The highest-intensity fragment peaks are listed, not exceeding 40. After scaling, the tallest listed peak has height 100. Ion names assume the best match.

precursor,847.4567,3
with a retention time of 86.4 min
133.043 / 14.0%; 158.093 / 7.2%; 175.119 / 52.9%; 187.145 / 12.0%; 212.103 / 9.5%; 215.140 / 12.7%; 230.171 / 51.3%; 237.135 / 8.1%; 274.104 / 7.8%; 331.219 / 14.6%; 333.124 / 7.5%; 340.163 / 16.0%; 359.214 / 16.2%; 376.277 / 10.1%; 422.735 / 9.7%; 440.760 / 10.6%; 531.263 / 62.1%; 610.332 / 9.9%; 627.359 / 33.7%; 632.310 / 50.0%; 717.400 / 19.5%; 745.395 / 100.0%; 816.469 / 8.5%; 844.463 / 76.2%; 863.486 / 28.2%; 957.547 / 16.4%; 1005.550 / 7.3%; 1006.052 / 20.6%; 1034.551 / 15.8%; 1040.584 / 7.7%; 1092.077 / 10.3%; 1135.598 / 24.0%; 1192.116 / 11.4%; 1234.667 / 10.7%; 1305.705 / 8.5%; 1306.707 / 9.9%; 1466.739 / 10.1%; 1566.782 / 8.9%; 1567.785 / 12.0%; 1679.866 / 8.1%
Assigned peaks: y1+ +R 175.12 | y5+ 627.36 | y7++ +PR 440.76 | y18++ 1005.55 | b1+ +(+229.16)-E 359.21 | b3+ +GD 531.26 | b4+ +T 632.31 | b5+ +L 745.40 | b6+ +V 844.46 | b7+ +L 957.55 | y1-NH3+ 158.09 | y5-NH3+ 610.33 | y7-NH3+ 863.49 | y9-NH3+ 1034.55 | y10-NH3+ 1135.60 | y11-NH3+ 1234.67 | y12-NH3+ 1305.71 | y14-NH3+ 1566.78 | y15-NH3+ 1679.87 | b8-H2O+ 1040.58 | a1+ 331.22 | a5+ 717.40 | a6+ 816.47 | int. TL-CO 187.15 | int. NP 212.10 | int. TL 215.14 | int. GDT 274.10 | int. TC(+57.02)A 333.12 | int. PNQ 340.16 | imm(C(cam)) 133.04 | cleaved tag 230.17 | y12-NH3+ isotope 1306.71 | y14-NH3+ isotope 1567.79
Matches:
1. (+229.16)-EGDTLVLTC(+57.02)AVTGNPRPNQIR	probable, 90%
Mods: a TMT 6/10/11-plex tag on the N-terminus and carbamidomethylation on C9
Chemical formula: C104[13C]4H183N32[15N]O35S
Theoretical neutral mass: 2539.3380 Da
Mass error: +4.1 ppm
Species: Mus musculus
Measured neutral mass: 2539.348 Da

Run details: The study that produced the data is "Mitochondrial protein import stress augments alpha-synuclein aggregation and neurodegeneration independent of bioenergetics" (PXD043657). Origin (species): Mus musculus. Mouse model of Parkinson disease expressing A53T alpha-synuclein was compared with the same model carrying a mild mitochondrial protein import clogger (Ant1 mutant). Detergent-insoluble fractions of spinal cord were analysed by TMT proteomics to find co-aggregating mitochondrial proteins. Conditions of this sample: material: spinal cord, Triton X-100 insoluble fraction; extract: 0.5% Triton X-100 insoluble fraction. The proteins underwent trypsin digestion. Data were collected on Orbitrap Fusion Lumos.